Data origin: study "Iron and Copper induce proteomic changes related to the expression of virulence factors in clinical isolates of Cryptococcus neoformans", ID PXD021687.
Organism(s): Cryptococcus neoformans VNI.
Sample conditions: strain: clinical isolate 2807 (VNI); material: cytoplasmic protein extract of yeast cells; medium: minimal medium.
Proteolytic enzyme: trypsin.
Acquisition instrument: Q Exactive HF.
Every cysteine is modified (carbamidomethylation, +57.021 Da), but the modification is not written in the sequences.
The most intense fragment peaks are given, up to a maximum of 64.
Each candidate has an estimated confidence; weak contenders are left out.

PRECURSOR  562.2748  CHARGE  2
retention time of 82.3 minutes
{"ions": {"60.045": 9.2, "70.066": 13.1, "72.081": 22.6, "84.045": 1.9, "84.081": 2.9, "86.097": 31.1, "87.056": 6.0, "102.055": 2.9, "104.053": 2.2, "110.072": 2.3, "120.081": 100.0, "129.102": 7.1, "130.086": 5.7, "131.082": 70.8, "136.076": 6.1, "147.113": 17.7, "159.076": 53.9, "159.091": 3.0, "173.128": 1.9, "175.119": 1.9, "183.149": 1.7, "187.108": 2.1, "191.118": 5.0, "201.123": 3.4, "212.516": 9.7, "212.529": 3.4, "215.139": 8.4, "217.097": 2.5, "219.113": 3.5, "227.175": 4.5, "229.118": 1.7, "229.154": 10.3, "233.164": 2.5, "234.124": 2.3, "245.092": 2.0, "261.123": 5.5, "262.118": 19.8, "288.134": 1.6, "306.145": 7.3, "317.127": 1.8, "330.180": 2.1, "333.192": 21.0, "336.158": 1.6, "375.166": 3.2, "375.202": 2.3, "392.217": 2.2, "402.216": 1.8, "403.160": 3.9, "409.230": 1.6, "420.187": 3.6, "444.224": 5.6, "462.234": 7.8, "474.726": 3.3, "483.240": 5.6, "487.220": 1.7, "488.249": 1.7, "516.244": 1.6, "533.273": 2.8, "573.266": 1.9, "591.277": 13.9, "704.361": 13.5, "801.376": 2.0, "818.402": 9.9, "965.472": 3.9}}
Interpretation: SAFNLEEWK, 0.99
Modifications: none
Chemical formula: C52H74N12O16
Matched intensity: 78%
Backbone bonds with an ion: 7 of 8
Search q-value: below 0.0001
Species: Cryptococcus neoformans
Precursor neutral mass: 1122.535 Da
Order taken from the database: S1-A2
Peaks accounted for:
a1 60.045
imm. E-H2O 84.045
imm. K-NH3 84.081
imm. L/I 86.097
imm. N 87.056
imm. E 102.055
imm. F 120.081
y1-H2O 129.102
y1-NH3 130.086
a2 131.082
y1 147.113
b2 159.076
imm. W 159.091
internal AF-CO 191.118
internal AF 219.113
internal FN-CO 234.124
internal FN 262.118
b3-H2O 288.134
b3 306.145
y2 333.192
internal FNL 375.202
b4-NH3 403.160
b4 420.187
y3-H2O 444.224
y3 462.234
y7-NH3²⁺ 474.726
y7²⁺ 483.240
b5-NH3 516.244
b5 533.273
y4-H2O 573.266
y4 591.277
y5 704.361
y6-NH3 801.376
y6 818.402
y7 965.472